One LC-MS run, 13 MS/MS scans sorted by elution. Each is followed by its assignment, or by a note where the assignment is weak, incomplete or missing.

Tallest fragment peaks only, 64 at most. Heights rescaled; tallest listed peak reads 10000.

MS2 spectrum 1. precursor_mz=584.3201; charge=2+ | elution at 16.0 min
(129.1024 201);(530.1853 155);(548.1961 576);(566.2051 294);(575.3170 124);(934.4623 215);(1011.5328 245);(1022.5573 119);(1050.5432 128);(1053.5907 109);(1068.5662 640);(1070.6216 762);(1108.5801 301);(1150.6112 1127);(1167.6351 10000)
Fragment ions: {"y9": 1011.53, "b9": 1050.54, "b8-NH3": 934.46, "a9": 1022.56, "prec-H2O(2+)": 575.32, "prec": 1167.64}
Potential peptides:
* RPANQRNNVV (confidence 0.60)
* none of these (confidence 0.40)

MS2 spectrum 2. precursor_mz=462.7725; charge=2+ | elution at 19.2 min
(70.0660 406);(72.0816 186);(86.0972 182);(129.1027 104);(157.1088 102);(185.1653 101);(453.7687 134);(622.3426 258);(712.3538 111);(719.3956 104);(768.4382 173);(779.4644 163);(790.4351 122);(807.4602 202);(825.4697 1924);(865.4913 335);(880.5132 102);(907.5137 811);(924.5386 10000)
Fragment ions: {"y8": 768.44, "b8": 807.46, "b6-NH3": 622.34, "b7-NH3": 719.40, "b8-NH3": 790.44, "a8": 779.46, "prec-H2O(2+)": 453.77, "prec": 924.54, "P immonium": 70.07, "V immonium": 72.08}
Potential peptides:
* RPRTAGPAV (confidence 0.90)
Cleavages seen: 2 of 8

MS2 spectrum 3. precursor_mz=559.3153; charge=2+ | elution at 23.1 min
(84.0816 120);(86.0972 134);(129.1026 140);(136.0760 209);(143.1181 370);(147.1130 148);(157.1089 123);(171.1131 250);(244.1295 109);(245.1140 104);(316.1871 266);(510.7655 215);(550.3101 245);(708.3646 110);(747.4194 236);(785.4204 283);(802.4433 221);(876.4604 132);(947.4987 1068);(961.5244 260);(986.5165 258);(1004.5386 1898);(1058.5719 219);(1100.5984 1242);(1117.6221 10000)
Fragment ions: {"y3 +PSL": 316.19, "y7": 708.36, "y9 +PR": 961.52, "b7": 802.44, "b9 +PS": 986.52, "b7-NH3": 785.42, "prec-H2O(2+)": 550.31, "prec": 1117.62, "L/I immonium": 86.10}
Potential peptides:
* RPRPHSAPSL (confidence 0.90)
Cleavages seen: 4 of 9

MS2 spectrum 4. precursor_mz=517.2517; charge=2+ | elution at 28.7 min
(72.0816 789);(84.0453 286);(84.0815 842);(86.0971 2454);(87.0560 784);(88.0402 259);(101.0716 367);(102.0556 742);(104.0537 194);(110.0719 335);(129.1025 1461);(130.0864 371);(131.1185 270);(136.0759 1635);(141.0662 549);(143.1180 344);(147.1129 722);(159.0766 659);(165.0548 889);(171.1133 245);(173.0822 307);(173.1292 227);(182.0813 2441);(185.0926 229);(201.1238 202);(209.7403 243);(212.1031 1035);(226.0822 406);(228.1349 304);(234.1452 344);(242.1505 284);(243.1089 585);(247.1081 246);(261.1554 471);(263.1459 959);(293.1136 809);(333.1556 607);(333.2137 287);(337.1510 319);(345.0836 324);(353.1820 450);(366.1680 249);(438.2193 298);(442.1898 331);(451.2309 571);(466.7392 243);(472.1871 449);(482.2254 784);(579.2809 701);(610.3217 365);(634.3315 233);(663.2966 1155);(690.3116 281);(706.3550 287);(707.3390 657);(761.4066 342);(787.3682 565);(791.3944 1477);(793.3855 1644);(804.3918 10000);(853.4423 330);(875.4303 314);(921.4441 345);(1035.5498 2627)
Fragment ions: {"y1 +K": 147.11, "y2 +S": 234.15, "y3 +V": 333.21, "y5 +MD": 579.28, "y6 +Q": 707.34, "y7 +P": 804.39, "y8 +A": 875.43, "y8(2+)": 438.22, "b2 +AS": 159.08, "y1-H2O": 129.10, "y1-NH3": 130.09, "y6-NH3": 690.31, "y7-NH3": 787.37, "b2-H2O": 141.07, "b3-H2O": 212.10, "PQMD internal": 472.19, "V immonium": 72.08, "Q-NH3 immonium": 84.05, "K-NH3 immonium": 84.08, "D immonium": 88.04, "Q immonium": 101.07, "M immonium": 104.05}
Potential peptides:
* ASAPQMDVSK (confidence 0.99)
Cleavages seen: 7 of 9

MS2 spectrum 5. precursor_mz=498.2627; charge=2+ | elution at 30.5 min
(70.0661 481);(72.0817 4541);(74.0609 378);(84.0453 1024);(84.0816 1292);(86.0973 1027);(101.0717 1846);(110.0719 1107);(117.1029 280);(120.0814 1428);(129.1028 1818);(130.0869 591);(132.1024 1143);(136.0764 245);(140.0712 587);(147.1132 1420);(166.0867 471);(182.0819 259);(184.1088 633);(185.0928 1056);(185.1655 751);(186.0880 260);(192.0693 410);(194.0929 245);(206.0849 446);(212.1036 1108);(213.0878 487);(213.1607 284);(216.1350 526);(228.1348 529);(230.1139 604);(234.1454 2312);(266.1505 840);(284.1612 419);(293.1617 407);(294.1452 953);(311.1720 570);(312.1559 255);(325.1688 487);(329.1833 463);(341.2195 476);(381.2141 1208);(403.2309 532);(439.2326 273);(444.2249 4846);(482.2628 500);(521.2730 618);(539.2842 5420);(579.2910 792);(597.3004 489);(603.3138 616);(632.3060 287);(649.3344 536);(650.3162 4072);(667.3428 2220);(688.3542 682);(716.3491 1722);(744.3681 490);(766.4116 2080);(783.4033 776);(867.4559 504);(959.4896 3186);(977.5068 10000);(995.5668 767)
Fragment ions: {"y1 +K": 147.11, "y2 +S": 234.15, "y3 +F": 381.21, "y4 +T": 482.26, "y5 +G": 539.28, "y6 +Q": 667.34, "y7 +V": 766.41, "y8 +T": 867.46, "b2 +QT": 230.11, "b3 +V": 329.18, "y1-H2O": 129.10, "y1-NH3": 130.09, "y2-H2O": 216.14, "y5-H2O": 521.27, "y6-H2O": 649.33, "y6-NH3": 650.32, "y6-H2O(2+)": 325.17, "b2-H2O": 212.10, "b2-NH3": 213.09, "b3-H2O": 311.17, "b3-NH3": 312.16, "b4-H2O": 439.23, "b6-H2O": 597.30, "b7-H2O": 744.37, "a1": 101.07, "QG internal": 186.09, "VQ internal": 228.13, "V immonium": 72.08, "T immonium": 74.06, "Q-NH3 immonium": 84.05, "K-NH3 immonium": 84.08, "F immonium": 120.08}
Potential peptides:
* QTVQGTFSK (confidence 0.99)
Cleavages seen: 8 of 8

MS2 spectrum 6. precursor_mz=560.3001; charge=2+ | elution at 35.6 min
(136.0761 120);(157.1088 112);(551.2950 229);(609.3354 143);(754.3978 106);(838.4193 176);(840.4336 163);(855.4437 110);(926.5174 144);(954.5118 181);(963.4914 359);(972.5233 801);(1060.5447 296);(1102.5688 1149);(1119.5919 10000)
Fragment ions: {"y5": 609.34, "y8 +PQE": 963.49, "b6": 754.40, "b7 +T": 855.44, "b8 +V": 954.51, "b7-NH3": 838.42, "a8": 926.52, "prec-H2O(2+)": 551.30, "prec": 1119.59}
Potential peptides:
* RPQESRTVF (confidence 0.90)
Cleavages seen: 5 of 8

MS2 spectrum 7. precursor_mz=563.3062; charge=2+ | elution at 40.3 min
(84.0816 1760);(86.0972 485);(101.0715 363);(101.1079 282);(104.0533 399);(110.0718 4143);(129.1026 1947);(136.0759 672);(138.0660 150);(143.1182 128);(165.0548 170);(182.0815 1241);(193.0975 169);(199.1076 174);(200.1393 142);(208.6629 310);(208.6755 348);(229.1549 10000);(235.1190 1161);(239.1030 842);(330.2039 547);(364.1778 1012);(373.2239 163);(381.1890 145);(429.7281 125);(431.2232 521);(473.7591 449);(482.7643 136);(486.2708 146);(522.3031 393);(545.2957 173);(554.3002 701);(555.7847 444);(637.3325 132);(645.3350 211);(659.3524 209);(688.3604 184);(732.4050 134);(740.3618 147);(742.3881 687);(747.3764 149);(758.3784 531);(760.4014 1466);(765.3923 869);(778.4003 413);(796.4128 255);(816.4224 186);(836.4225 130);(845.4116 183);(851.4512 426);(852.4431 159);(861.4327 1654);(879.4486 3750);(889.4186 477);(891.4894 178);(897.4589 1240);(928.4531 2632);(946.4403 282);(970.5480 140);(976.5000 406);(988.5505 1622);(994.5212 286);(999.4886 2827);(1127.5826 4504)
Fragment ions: {"y2 +PL": 229.15, "y3 +T": 330.20, "y8": 891.49, "y9 +P": 988.55, "b2 +HP": 235.12, "b7": 796.41, "b8 +T": 897.46, "b9 +P": 994.52, "y9-H2O": 970.55, "y9-NH3(2+)": 486.27, "b3-H2O": 364.18, "b7-H2O": 778.40, "b8-H2O": 879.45, "b9-H2O": 976.50, "prec-H2O(2+)": 554.30, "TP internal": 199.11, "PFK internal": 373.22, "PFKGTQ internal": 659.35, "K-NH3 immonium": 84.08, "L/I immonium": 86.10, "Q immonium": 101.07, "K immonium": 101.11, "H immonium": 110.07}
Potential peptides:
* HPFKGTQTPL (confidence 0.99)
Cleavages seen: 5 of 9
Likely co-fragmented peptide: KAYQDRLAY, charge 2, m/z 564.30; its peaks: y1 182.08, b2 200.14, y4 522.30, y5 637.33, y6 765.39, y7 928.45, y8 999.49

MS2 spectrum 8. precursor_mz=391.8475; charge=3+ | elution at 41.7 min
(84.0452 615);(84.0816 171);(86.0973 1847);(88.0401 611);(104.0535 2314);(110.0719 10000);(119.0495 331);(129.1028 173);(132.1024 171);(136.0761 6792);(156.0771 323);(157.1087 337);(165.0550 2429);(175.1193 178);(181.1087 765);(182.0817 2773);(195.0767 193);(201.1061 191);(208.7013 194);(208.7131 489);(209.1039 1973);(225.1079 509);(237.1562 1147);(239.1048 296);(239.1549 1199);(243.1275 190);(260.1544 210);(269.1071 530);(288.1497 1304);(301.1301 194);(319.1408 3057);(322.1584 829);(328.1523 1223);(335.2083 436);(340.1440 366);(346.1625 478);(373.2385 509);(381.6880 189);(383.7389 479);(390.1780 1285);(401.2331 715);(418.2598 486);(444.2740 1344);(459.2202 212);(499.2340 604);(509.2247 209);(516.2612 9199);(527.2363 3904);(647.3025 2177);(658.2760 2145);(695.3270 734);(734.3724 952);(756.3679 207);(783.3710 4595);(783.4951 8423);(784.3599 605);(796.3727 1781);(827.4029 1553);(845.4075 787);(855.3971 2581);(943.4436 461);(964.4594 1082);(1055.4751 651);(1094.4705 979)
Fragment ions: {"y1 +Y": 182.08, "y2 +H": 319.14, "y3 +A": 390.18, "y4 +H": 527.24, "y5 +M": 658.28, "b2 +RM": 288.15, "b3 +I": 401.23, "b4 +D": 516.26, "b5 +M": 647.30, "b6 +H": 784.36, "b7 +A": 855.40, "y2-H2O": 301.13, "y4-H2O": 509.22, "b4-NH3": 499.23, "a2": 260.15, "a3": 373.24, "a6": 756.37, "a7": 827.40, "HA-CO internal": 181.11, "HA internal": 209.10, "MH internal": 269.11, "MHA internal": 340.14, "HAH internal": 346.16, "L/I immonium": 86.10, "D immonium": 88.04, "M immonium": 104.05, "H immonium": 110.07, "Y immonium": 136.08}
Potential peptides:
* RMIDMHAHY (confidence 0.99)
Cleavages seen: 7 of 8

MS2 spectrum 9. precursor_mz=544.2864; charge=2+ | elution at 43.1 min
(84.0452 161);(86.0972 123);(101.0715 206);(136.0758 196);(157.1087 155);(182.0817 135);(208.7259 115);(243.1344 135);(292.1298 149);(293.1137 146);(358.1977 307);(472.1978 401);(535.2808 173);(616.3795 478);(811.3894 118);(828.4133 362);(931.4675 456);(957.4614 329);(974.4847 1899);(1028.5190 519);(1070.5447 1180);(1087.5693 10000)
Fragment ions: {"y5": 616.38, "y8 +PCD": 931.47, "b4": 472.20, "b7 +ISR": 828.41, "y2-NH3": 243.13, "b7-NH3": 811.39, "prec-H2O(2+)": 535.28, "prec": 1087.57, "Q-NH3 immonium": 84.05, "L/I immonium": 86.10, "Q immonium": 101.07}
Potential peptides:
* RPCDISRQL (confidence 0.90)
Cleavages seen: 3 of 8

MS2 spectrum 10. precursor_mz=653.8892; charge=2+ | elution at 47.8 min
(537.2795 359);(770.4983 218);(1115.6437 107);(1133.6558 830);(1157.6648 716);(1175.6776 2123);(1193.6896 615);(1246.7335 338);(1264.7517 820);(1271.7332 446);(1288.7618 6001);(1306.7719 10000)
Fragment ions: {"y6": 770.50, "b5": 537.28, "b10": 1175.68, "b10-H2O": 1157.66, "prec": 1306.77}
Potential peptides:
* APRPDRLVNRL (confidence 0.60)
* none of these (confidence 0.40)

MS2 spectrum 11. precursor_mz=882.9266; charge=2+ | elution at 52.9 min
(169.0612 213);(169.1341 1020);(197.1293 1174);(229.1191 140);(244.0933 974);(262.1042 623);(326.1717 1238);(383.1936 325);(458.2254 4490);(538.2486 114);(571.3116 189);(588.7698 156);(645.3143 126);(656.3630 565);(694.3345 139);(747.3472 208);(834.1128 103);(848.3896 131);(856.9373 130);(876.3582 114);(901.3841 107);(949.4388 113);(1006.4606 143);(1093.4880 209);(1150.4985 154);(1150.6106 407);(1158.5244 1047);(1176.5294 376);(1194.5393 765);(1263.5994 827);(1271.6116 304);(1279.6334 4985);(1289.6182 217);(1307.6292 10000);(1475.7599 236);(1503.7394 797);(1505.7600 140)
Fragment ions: {"y3 +EGG": 262.10, "y5 +PV": 458.23, "y6 +L": 571.31, "b7": 747.35, "b8 +T": 848.39, "b9 +T": 949.44, "b10 +G": 1006.46, "b11 +S": 1093.49, "b12 +T": 1194.54, "b13 +L": 1307.63, "b15 +PV": 1503.74, "y3-H2O": 244.09, "b11-H2O(2+)": 538.25, "b12-H2O": 1176.53, "b12-H2O(2+)": 588.77, "b13-H2O": 1289.62, "b13-H2O(2+)": 645.31, "b14-NH3(2+)": 694.33, "a13": 1279.63, "PV-CO internal": 169.13, "PV internal": 197.13, "VE internal": 229.12, "PVE internal": 326.17, "PVEG internal": 383.19}
Potential peptides:
* LSDRSGMTTGSTLPVEGG (confidence 0.90)
Cleavages seen: 8 of 17

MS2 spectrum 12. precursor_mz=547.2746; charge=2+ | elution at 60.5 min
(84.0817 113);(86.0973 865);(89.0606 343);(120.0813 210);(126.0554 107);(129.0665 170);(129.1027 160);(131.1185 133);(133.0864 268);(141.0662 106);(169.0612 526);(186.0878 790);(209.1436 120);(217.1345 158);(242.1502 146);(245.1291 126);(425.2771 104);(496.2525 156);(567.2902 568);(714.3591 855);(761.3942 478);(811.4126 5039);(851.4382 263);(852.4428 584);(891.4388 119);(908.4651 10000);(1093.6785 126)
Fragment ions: {"y4": 496.25, "y5 +A": 567.29, "y6 +F": 714.36, "y7 +P": 811.41, "y8 +P": 908.47, "b2 +GQ": 186.09, "y8-NH3": 891.44, "b2-NH3": 169.06, "PF-CO internal": 217.13, "PF internal": 245.13, "F immonium": 120.08}
Potential peptides:
* GQPPFASRSF (confidence 0.99)
Cleavages seen: 5 of 9

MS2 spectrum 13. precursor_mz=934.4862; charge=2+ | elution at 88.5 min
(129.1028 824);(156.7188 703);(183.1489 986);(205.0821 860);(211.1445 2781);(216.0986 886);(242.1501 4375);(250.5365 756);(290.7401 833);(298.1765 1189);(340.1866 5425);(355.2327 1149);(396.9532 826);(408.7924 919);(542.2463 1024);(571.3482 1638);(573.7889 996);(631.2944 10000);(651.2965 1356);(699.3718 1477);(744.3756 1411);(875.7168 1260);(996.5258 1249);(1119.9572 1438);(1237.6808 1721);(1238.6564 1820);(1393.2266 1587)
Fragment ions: {"y2 +DA": 205.08, "y6": 631.29, "y7 +L": 744.38, "b2 +LQ": 242.15, "b3 +L": 355.23, "b12": 1237.68, "LP-CO internal": 183.15, "LP internal": 211.14, "SQ internal": 216.10, "LPS internal": 298.18, "PLE internal": 340.19, "PLESD internal": 542.25}
Potential peptides:
* LQLPSPTATSQLPLESDA (confidence 0.90)
Cleavages seen: 5 of 17

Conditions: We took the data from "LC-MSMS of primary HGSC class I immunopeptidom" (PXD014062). organism=Homo sapiens. Tumor homogenized in CHAPS lysis buffer; MHC class I peptides immunoprecipitated with W6/32 antibody beads, dried; nano-LC C18 56-min gradient on Q Exactive HF, data-dependent top-20 MS/MS. The peptides under study were measured in the absence of a protease digestion step. Instrument used: Q Exactive HF.